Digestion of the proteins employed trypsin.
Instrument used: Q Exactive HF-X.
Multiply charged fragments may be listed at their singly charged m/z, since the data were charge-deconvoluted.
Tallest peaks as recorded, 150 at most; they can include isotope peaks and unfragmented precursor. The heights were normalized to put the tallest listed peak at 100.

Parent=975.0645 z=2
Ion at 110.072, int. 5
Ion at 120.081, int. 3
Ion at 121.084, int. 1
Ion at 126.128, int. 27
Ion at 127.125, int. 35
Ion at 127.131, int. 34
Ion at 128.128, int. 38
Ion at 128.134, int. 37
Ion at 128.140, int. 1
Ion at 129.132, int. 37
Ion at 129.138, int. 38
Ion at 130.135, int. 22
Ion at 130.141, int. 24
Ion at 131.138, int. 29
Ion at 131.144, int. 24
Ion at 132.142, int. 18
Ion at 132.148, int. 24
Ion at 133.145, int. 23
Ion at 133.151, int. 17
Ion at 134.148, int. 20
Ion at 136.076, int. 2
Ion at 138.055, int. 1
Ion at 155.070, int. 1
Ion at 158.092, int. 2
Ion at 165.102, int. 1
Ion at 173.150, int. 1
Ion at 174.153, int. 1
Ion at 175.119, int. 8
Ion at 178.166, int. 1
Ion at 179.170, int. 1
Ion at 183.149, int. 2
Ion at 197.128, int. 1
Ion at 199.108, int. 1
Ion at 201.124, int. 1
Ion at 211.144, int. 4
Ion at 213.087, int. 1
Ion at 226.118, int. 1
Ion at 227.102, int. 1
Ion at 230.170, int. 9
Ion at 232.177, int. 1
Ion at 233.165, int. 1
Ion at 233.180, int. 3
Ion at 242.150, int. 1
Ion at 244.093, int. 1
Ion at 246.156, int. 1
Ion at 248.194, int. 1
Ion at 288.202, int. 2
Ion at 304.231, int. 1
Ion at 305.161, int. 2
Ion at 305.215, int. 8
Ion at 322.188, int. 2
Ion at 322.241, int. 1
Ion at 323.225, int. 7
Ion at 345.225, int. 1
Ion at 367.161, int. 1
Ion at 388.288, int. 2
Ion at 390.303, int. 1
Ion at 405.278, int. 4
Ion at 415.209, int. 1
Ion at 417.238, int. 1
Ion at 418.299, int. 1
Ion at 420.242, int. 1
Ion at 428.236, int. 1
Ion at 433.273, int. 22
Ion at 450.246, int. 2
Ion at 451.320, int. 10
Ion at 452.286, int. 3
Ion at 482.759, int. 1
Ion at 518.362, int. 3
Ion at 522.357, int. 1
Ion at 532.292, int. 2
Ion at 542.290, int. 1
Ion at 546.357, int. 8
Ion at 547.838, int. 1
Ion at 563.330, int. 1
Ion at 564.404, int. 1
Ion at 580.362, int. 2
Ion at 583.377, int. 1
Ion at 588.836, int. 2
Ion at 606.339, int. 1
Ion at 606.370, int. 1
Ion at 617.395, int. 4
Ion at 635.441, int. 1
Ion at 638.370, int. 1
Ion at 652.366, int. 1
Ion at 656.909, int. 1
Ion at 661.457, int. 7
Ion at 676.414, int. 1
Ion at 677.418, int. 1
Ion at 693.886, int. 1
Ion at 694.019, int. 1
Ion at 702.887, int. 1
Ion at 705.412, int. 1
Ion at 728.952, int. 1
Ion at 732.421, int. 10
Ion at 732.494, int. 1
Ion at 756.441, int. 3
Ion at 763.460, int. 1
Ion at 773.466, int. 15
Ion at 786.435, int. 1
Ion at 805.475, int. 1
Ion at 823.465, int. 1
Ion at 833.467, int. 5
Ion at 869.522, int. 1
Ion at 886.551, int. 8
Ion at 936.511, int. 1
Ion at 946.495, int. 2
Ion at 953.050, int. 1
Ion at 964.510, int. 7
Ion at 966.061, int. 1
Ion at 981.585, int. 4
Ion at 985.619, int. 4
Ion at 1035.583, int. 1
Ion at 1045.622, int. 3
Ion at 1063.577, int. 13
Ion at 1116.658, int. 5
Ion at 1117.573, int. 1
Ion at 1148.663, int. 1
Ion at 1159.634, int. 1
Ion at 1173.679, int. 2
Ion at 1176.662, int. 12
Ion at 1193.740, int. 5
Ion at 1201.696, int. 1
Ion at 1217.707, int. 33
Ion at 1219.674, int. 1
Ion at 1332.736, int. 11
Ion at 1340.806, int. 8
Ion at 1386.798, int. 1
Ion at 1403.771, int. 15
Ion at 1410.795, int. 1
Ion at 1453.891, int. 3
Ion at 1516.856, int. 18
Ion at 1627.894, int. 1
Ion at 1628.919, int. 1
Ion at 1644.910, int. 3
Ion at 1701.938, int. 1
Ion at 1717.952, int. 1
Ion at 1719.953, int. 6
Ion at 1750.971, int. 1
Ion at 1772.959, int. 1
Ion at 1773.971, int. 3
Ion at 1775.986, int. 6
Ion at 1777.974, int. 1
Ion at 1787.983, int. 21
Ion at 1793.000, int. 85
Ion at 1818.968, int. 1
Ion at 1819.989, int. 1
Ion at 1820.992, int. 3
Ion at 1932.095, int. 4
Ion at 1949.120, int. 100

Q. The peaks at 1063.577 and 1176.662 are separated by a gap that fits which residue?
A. A difference of 113.085 is observed; it matches leucine or isoleucine (L/I), residue mass 113.084.

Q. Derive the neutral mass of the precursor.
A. First m/z − 1.00728, then × 2: 1948.114 Da.

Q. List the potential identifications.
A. {"[TMTpro]-QLADTMVLPIIQFR": "very strong, 99%"}

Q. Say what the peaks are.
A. 175.119 -> y1 +R; 322.188 -> y2 +F; 450.246 -> y3 +Q; 563.330 -> y4 +I; 676.414 -> y5 +I; 773.466 -> y6 +P; 886.551 -> y7 +L; 985.619 -> y8 +V; 1116.658 -> y9 +M; 1217.707 -> y10 +T; 1332.736 -> y11 +D; 1403.771 -> y12 +A; 1516.856 -> y13 +L; 433.273 -> b1 +[TMTpro]-Q; 546.357 -> b2 +L; 617.395 -> b3 +A; 732.421 -> b4 +D; 833.467 -> b5 +T; 964.510 -> b6 +M; 1063.577 -> b7 +V; 1176.662 -> b8 +L; 1386.798 -> b10 +PI; 158.092 -> y1-NH3; 305.161 -> y2-NH3; 756.441 -> y6-NH3; 869.522 -> y7-NH3; 946.495 -> b6-H2O; 1159.634 -> b8-NH3; 405.278 -> a1; 518.362 -> a2; 805.475 -> a5; 936.511 -> a6; 1035.583 -> a7; 1148.663 -> a8; 966.061 -> parent-H2O^2+; 1949.120 -> parent; 452.286 -> int(PIIQ); 120.081 -> Imm-F; 305.215 -> tag ion; 126.128 -> reporter ion; 127.125 -> reporter ion; 127.131 -> reporter ion; 128.128 -> reporter ion; 128.134 -> reporter ion; 128.140 -> reporter ion; 129.132 -> reporter ion; 129.138 -> reporter ion; 130.135 -> reporter ion; 130.141 -> reporter ion; 131.138 -> reporter ion; 131.144 -> reporter ion; 132.142 -> reporter ion; 132.148 -> reporter ion; 133.145 -> reporter ion; 133.151 -> reporter ion; 134.148 -> reporter ion; 121.084 -> Imm-F iso1

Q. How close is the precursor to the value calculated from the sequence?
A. The deviation from the calculated m/z of 975.0643 is +0.2 ppm.